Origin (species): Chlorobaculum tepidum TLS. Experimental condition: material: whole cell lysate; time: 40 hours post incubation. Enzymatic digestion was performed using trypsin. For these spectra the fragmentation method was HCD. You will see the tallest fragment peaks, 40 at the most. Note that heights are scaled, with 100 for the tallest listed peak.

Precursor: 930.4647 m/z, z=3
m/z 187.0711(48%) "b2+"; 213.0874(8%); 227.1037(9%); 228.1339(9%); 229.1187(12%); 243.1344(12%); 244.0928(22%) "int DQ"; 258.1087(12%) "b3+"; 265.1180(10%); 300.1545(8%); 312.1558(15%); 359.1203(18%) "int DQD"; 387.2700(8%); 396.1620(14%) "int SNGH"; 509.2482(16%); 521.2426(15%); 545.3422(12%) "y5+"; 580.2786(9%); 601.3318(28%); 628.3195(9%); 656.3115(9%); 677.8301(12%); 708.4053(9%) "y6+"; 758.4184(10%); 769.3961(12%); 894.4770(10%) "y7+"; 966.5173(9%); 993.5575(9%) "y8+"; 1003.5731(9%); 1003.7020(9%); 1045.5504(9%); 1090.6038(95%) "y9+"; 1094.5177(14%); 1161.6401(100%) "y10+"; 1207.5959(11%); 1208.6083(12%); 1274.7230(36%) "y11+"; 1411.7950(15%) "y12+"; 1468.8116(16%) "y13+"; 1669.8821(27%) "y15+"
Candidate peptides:
* GEADQDMLFLSNGHIAPVWYSVLAR	almost certain
Mods: none
Monoisotopic mass: 2788.3643 Da
Error: +2.9 ppm
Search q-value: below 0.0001
Measured neutral mass: 2788.372 Da
Order not shown by the fragments: G1-E2, D4-L10, S11-N12, S21-R25